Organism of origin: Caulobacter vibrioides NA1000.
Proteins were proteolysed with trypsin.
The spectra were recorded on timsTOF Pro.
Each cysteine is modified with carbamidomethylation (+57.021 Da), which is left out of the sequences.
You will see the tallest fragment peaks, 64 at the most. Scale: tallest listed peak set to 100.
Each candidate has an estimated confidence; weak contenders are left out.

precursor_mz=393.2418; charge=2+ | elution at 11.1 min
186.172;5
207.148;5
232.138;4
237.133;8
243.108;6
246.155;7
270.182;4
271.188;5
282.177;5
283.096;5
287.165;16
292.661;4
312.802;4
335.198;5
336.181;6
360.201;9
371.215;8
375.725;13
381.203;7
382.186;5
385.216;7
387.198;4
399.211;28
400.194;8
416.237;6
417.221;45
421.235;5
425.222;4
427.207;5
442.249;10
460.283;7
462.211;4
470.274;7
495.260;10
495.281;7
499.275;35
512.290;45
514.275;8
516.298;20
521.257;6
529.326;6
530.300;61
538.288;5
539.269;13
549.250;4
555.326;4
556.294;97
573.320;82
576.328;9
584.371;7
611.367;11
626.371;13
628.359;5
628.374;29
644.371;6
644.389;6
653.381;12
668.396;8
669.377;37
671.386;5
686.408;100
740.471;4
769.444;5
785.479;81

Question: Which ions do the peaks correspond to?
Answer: 516.298 y5 | 573.320 y6 +G | 287.165 y6++ | 686.408 y7 +L | 270.182 b3 +VLG | 611.367 b7 | 371.215 y3-NH3 | 442.249 y4-NH3 | 499.275 y5-NH3 | 556.294 y6-NH3 | 669.377 y7-NH3 | 335.198 y7-NH3++ | 785.479 prec | 243.108 int(GGAG)

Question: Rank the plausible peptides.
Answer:
1. VLGGAGRR: 95%

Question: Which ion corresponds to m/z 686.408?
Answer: m/z 686.408: y7, the last 7 residues (LGGAGRR), charge 1+.

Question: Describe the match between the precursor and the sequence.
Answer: The expected m/z is 393.2407, making the error +2.9 ppm.